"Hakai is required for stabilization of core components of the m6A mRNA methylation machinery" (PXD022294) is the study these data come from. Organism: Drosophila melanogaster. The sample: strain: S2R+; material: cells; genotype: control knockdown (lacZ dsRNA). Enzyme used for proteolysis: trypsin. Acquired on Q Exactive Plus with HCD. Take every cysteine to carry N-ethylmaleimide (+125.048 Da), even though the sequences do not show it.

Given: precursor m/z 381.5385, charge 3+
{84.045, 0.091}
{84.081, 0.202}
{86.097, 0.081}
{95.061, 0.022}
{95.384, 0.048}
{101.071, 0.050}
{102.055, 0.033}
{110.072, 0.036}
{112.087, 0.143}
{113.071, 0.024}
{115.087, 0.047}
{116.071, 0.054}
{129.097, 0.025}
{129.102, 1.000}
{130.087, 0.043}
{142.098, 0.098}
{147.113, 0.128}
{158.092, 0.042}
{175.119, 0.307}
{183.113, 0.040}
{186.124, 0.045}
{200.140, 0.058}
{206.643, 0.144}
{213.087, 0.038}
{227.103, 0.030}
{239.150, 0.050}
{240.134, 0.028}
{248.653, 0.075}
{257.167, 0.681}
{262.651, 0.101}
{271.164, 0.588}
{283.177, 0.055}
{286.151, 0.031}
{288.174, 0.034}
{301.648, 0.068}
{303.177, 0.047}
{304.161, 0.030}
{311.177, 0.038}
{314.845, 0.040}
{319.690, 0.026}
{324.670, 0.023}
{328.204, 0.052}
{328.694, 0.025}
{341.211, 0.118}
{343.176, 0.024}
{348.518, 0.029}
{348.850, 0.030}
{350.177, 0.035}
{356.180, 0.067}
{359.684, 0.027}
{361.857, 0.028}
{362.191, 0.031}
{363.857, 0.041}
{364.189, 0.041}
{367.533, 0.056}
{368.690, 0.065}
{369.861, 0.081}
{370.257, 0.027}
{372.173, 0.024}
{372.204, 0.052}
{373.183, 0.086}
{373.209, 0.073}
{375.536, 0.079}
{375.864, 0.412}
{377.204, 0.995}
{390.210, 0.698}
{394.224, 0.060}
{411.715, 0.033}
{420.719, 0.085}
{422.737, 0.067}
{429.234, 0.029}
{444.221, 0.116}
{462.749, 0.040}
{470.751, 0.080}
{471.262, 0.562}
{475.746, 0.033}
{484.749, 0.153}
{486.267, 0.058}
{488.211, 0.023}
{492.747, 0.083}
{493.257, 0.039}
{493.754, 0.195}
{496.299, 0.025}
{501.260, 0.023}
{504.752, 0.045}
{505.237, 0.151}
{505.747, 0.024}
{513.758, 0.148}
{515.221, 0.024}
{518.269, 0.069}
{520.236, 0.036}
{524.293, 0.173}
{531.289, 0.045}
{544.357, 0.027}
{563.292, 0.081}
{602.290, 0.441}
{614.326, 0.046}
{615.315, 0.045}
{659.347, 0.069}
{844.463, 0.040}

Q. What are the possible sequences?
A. VRREPDSQR [99%]

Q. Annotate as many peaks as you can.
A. 84.045: immonium E-H2O | 101.071: immonium Q | 102.055: immonium E | 112.087: immonium R-NH3 | 158.092: y1-NH3 | 175.119: y1 | 206.643: b3^2 | 213.087: int(PD) | 227.103: int(EP) | 239.150: b2-NH3 | 262.651: b4-NH3^2 | 271.164: b4^2 | 286.151: y2-NH3 | 301.648: y5^2 | 303.177: y2 | 311.177: b5-NH3^2 | 319.690: b5^2 | 348.518: y8^3 | 348.850: y8^3 M+1 | 368.690: b6-NH3^2 | 373.183: y3-NH3 | 375.536: precursor-H2O^3 | 375.864: precursor-NH3^3 | 377.204: b6^2 | 390.210: y3 | 411.715: b7-H2O^2 | 420.719: b7^2 | 444.221: y7^2 | 475.746: b8-H2O^2 | 484.749: b8^2 | 488.211: y4-NH3 | 505.237: y4 | 513.758: y8-NH3^2 | 524.293: b4-NH3 | 602.290: y5